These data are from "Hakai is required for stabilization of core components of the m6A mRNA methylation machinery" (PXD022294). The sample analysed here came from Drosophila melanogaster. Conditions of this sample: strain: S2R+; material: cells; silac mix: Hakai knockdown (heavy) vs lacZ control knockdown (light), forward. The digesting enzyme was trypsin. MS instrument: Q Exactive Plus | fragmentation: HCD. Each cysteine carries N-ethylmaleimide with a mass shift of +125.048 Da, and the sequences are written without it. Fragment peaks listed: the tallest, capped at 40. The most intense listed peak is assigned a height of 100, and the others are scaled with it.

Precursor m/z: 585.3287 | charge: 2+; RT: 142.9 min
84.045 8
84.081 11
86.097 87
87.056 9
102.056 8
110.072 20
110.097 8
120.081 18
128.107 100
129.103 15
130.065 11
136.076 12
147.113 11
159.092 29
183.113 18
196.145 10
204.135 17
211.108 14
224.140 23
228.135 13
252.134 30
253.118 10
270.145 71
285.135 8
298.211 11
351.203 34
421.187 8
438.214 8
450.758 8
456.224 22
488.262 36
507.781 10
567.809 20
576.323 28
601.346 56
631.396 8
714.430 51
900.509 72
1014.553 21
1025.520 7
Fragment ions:
147.113 y_1
204.135 y_2
351.203 y_3
488.262 y_4
601.346 y_5
714.430 y_6
900.509 y_7
450.758 y_7++
1014.553 y_8
507.781 y_8++
270.145 b_2
456.224 b_3
129.103 y_1-H2O
252.134 b_2-H2O
253.118 b_2-NH3
438.214 b_3-H2O
128.107 a_1
576.323 prec-H2O++
285.135 HF internal
84.081 imm. K-NH3
86.097 imm. L/I
87.056 imm. N
110.072 imm. H
120.081 imm. F
159.092 imm. W
Call: [Acetyl]-LNWILHFGK
Match confidence: 0.65
Other candidates: n/a
Observed mass: 1168.643 Da